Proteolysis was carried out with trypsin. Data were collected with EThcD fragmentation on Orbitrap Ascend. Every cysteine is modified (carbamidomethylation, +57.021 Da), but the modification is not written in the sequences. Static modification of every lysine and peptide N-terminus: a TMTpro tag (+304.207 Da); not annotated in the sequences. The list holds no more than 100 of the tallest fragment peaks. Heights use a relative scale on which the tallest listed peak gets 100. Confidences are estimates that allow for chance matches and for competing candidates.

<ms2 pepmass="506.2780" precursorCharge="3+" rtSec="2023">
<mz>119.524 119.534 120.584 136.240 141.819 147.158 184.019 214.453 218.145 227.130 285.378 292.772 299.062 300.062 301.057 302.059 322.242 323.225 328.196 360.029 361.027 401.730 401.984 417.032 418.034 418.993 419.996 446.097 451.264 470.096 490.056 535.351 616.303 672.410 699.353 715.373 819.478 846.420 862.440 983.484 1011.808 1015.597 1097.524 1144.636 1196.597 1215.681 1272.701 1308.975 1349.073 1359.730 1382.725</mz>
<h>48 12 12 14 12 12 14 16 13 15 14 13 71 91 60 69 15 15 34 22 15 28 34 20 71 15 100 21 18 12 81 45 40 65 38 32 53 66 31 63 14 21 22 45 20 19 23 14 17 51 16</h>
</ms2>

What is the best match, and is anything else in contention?
VNHFVPEAGSR (secure)

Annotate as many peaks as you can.
b3^2+ at 328.196; b4^2+ at 401.730; b5^2+ at 451.264; c2 at 535.351; y6 at 616.303; c3 at 672.410; z7 at 699.353; y7 at 715.373; c4 at 819.478; z8 at 846.420; y8 at 862.440; z9 at 983.484; c6 at 1015.597; z10 at 1097.524; c7 at 1144.636; c8 at 1215.681; c9 at 1272.701; c10 at 1359.730

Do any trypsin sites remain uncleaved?
Count: 0.